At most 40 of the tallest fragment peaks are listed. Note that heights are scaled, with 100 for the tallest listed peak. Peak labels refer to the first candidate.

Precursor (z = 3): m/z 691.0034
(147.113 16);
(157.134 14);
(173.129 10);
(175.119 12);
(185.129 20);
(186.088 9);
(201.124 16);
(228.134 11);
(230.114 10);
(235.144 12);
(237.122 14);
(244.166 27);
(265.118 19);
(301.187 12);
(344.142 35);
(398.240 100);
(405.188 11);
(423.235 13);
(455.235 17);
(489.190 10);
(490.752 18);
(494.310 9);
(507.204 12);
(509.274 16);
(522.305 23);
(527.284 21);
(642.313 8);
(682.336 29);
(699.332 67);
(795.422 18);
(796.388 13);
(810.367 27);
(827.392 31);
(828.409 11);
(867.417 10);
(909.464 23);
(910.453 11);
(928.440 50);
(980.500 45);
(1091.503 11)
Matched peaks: 147.113: y1; 244.166: y2; 301.187: y3; 398.240: y4; 527.284: y5; 642.313: y6; 699.332: y7; 827.392: y8; 928.440: y9; 1091.503: y10; 185.129: b2; 423.235: b4; 522.305: b5; 682.336: b6; 795.422: b7; 909.464: b8; 455.235: b8 2+; 980.500: b9; 490.752: b9 2+; 509.274: y5-H2O; 810.367: y8-NH3; 157.134: a2; 494.310: a5; 186.088: internal NA; 228.134: internal IN; 230.114: internal TQ; 237.122: internal YT-CO; 265.118: internal YT
ID: LATHVC[Carbamidomethyl]INAYTQGDEPGPK
ID confidence: high
Mods: carbamidomethylation on C6
Elemental formula: C89H139N25O30S
Calculated monoisotopic mass: 2069.9840 Da
Error: +2.1 ppm
Bond coverage: 16 of 18
Source protein: Large ribosomal subunit protein mL54 (mrpl-54, O17839)
Location: 47-65
Precursor neutral mass: 2069.988 Da
Order not shown by the fragments: L1-A2, T3-H4

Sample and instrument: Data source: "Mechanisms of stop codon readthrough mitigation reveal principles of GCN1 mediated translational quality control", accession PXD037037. The study's record names Caenorhabditis elegans and Homo sapiens. Digestion of the proteins employed trypsin. These are HCD spectra acquired on Q Exactive HF.